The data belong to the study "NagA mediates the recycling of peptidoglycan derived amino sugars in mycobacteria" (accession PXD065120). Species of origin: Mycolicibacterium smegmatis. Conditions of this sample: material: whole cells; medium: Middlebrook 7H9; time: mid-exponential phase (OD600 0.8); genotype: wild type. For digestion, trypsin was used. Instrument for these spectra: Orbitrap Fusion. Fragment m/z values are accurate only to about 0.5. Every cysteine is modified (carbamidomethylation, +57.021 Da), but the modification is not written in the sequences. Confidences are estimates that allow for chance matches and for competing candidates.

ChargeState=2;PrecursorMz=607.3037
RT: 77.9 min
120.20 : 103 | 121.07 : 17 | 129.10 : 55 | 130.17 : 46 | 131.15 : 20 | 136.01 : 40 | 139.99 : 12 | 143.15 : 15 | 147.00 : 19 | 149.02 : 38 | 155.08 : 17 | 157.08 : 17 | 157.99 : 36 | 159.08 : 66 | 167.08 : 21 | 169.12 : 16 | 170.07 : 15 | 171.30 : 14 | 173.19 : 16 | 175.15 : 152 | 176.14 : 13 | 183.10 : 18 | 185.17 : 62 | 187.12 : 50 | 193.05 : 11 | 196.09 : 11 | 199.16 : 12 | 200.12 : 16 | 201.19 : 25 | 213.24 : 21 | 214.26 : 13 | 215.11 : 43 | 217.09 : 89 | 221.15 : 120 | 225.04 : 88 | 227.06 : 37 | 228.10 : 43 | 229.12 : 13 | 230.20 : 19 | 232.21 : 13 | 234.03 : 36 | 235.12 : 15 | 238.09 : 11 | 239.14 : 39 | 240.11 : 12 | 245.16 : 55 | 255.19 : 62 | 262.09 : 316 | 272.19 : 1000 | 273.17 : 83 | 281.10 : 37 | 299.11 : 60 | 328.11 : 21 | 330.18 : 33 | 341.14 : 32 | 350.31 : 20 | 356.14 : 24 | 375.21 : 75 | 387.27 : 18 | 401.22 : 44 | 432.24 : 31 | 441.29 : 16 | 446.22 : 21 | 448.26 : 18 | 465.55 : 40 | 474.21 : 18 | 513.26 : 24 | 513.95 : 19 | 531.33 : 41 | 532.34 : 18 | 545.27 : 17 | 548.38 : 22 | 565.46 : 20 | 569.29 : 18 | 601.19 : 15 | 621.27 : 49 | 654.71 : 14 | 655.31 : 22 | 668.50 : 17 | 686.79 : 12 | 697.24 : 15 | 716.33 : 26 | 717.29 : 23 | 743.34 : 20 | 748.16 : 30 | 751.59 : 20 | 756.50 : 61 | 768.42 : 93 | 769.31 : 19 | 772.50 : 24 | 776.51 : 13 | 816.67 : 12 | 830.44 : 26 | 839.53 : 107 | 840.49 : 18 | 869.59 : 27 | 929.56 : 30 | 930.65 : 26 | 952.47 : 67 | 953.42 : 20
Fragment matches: 175.15 = y1, 272.19 = y2, 621.27 = y5, 768.42 = y6, 839.53 = y7, 952.47 = y8, 262.09 = b2, 375.21 = b3, 446.22 = b4, 756.50 = b6, 255.19 = y2-NH3, 245.16 = b2-NH3, 136.01 = immonium Y, 769.31 = y6 isotope, 840.49 = y7 isotope, 953.42 = y8 isotope
Assignment: FNLAFYADPR
Confidence in the match: very high
Lower-ranked matches: none found
Mods: none
Calculated mass: 1212.5928 Da
Intensity explained: 47%
Cleavages seen: 7 of 9
Taxon: Mycolicibacterium smegmatis
Precursor neutral mass: 1212.593 Da